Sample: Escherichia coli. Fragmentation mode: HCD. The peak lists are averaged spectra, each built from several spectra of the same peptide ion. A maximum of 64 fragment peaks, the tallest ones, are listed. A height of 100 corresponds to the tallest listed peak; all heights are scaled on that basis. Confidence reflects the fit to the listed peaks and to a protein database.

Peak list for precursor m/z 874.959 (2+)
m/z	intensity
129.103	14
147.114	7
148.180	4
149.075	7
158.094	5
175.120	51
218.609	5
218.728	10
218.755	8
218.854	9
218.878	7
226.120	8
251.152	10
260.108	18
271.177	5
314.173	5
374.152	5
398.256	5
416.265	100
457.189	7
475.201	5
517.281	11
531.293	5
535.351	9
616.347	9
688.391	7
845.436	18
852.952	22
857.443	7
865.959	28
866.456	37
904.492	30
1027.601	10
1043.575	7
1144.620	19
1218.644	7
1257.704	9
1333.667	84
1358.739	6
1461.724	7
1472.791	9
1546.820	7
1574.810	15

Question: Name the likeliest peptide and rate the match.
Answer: MQNTITRPYIDQLR
ID confidence: 99%
Other contenders: -

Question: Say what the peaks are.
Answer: y1 (175.120); y3 (416.265); y4 (531.293); y7 (904.492); y11^2+ (688.391); b2 (260.108); b3 (374.152); b4 (475.201); b7 (845.436); b10 (1218.644); b11 (1333.667); b12 (1461.724); b13 (1574.810); y1-NH3 (158.094); y2-NH3 (271.177); y3-H2O (398.256); y8-NH3 (1043.575); y9-NH3 (1144.620); y10-NH3 (1257.704); y12-NH3 (1472.791); b4-H2O (457.189); a13 (1546.820); precursor-H2O^2+ (865.959); precursor-NH3^2+ (866.456)

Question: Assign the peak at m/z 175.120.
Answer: Peak at m/z 175.120, assigned y1: the last residue (R), charge 1+.

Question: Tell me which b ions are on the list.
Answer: b2, b3, b4, b7, b10, b11, b12 and b13.

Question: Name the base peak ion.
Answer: Peak m/z 416.265 -> y3: the last 3 residues (QLR), charge 1+.

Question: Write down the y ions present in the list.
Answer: y1, y3, y4, y7 and y11.